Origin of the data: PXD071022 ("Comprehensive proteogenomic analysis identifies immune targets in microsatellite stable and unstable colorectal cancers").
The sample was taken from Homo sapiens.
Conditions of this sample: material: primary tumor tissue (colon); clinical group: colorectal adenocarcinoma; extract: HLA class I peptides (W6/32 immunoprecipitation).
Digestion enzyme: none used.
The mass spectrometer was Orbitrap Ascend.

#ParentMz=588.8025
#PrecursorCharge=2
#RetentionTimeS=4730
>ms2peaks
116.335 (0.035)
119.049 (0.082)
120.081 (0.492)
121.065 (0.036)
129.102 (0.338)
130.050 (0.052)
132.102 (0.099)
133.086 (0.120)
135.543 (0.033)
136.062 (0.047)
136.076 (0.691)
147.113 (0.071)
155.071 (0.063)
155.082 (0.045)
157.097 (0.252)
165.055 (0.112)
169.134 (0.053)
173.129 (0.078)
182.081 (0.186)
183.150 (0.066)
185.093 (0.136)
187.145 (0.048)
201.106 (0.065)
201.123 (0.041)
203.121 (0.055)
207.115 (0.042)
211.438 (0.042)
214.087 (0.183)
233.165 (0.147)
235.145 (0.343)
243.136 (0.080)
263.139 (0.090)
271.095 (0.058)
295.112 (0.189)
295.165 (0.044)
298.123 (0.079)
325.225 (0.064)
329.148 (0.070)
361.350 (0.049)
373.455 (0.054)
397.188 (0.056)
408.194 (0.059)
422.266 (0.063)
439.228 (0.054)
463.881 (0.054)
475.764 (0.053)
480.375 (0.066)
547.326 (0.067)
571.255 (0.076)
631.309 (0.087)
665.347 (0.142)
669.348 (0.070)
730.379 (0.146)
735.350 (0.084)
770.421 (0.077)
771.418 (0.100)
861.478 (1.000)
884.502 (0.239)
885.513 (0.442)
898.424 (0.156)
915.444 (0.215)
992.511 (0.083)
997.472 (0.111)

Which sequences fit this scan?
- SPMPVKEEFL, probability 0.98

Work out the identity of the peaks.
861.478 = y7; 120.081 = immonium F; 157.097 = a2; 898.424 = b8; 730.379 = int PVKEEF; 665.347 = y5; 185.093 = b2; 132.102 = y1; 992.511 = y8; 298.123 = b3-H2O; 325.225 = int PVK

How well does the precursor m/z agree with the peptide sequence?
Referenced to the computed m/z of 588.8021, the error is +0.7 ppm.

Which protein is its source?
Homeobox protein CDX-1 (CDX1, P47902), residues 255 to 264.

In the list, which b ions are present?
b2 and b8.